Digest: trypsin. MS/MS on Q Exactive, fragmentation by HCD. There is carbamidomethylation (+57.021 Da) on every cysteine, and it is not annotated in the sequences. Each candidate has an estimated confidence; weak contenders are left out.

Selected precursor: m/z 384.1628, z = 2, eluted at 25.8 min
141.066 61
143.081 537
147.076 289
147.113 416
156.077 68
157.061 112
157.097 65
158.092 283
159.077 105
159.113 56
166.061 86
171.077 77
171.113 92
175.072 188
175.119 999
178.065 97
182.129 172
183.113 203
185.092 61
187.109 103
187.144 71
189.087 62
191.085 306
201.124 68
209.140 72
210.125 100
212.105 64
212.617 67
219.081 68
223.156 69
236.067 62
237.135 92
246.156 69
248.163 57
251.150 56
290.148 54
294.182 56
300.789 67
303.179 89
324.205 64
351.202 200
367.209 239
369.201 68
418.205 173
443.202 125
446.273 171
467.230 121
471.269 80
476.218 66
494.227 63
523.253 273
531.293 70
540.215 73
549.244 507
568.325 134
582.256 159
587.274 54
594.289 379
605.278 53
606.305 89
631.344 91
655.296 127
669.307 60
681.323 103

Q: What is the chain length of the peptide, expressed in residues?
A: 7 residues.

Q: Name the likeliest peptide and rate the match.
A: M[Oxidation]AMDAGR (0.95)

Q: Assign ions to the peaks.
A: y1 at 175.119; y5 at 549.244; a2 at 191.085; y1-NH3 at 158.092; y4 at 418.205; y3 at 303.179; b2 at 219.081

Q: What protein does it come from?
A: Myelin transcription factor 1-like protein (Myt1l, P70475), residues 453 to 459.

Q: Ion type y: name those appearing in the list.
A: y1, y3, y4 and y5.

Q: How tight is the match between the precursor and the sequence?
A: Calculation gives m/z 384.1624, hence an error of +1.1 ppm.

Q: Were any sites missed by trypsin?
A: None were missed.